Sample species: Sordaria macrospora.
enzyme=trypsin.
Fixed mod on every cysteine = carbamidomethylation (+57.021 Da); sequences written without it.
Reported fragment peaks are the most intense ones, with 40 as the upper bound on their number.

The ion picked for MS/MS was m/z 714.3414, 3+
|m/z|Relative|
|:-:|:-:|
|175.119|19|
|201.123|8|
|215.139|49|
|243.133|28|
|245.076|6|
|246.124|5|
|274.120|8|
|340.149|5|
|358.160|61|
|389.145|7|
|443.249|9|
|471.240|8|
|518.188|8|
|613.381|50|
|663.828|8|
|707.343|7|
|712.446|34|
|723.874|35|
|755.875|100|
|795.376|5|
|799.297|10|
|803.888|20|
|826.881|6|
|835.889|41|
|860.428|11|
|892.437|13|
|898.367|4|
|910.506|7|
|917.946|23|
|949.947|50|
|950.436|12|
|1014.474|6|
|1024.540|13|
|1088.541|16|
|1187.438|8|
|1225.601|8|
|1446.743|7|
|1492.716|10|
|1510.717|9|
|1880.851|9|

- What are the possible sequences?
  LEDLCPSTHNM[Oxidation]DVPNVKR (confidence 99%)

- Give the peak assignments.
  175.119 y1+ | 215.139 a2+ | 243.133 b2+ | 245.076 internal ED | 274.120 internal LC | 340.149 b3-H2O+ | 358.160 b3+ | 389.145 internal DLC | 443.249 a4+ | 471.240 b4+ | 518.188 internal EDLC | 613.381 y5+ | 663.828 y11++ | 707.343 y12++ | 712.446 y6+ | 723.874 y13-CH4SO++ | 755.875 y13++ | 803.888 y14-CH4SO++ | 826.881 y14-H2O++ | 835.889 y14++ | 860.428 y15-CH4SO++ | 892.437 y15++ | 910.506 y8-CH4SO+ | 917.946 y16-CH4SO++ | 949.947 y16++ | 1014.474 y17++ | 1088.541 y9+ | 1225.601 y10+ | 1446.743 y13-CH4SO+ | 1492.716 y13-H2O+ | 1510.717 y13+ | 1880.851 y16-H2O+

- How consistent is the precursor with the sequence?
  -0.8 ppm, based on a calculated m/z of 714.3420.

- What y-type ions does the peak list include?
  y1, y5, y6, y9, y10, y11, y12, y13, y14, y15, y16 and y17.

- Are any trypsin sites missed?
  Total missed: 1 (after K17).

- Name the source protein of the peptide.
  Eukaryotic translation initiation factor 5A (SMACR_01714, A0A8S9A1U8), residues 76 to 93.